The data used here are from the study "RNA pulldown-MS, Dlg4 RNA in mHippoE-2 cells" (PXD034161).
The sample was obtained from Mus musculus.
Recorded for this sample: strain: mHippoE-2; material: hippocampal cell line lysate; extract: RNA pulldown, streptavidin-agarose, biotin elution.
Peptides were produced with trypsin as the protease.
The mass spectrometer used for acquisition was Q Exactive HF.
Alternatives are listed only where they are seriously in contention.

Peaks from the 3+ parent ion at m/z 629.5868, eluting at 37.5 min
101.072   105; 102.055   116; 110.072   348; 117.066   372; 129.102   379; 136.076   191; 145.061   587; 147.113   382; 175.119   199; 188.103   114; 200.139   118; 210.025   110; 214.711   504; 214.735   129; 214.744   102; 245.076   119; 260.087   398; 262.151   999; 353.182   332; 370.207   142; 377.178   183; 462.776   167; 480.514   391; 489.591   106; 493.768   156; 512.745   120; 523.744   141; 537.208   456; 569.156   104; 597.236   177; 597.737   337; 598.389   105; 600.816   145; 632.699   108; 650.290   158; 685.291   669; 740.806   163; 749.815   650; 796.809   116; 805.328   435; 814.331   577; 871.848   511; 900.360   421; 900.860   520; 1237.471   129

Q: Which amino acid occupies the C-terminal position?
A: Arginine, written R.

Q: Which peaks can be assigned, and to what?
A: 175.12 -> y1 +R, 262.15 -> y2 +S, 377.18 -> y3 +D, 537.21 -> y4 +C[Carbamidomethyl], 650.29 -> y5 +L, 685.29 -> y11 2+, 749.82 -> y12 2+ +E, 814.33 -> y13 2+ +E, 871.85 -> y14 2+ +D, 900.36 -> y15 2+ +G, 145.06 -> b2 +SG, 260.09 -> b3 +D, 740.81 -> y12-H2O 2+, 805.33 -> y13-H2O 2+, 117.07 -> a2, 245.08 -> int(DE), 102.06 -> immonium E, 900.86 -> y15 2+ 13C

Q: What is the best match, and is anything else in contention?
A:
1. SGDEEFRGEDDLC[Carbamidomethyl]DSR: 0.99

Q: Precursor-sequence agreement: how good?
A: The calculated m/z is 629.5868, so the error is +0.1 ppm.

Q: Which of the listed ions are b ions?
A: b2 and b3.

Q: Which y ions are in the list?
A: y1, y2, y3, y4, y5, y11, y12, y13, y14 and y15.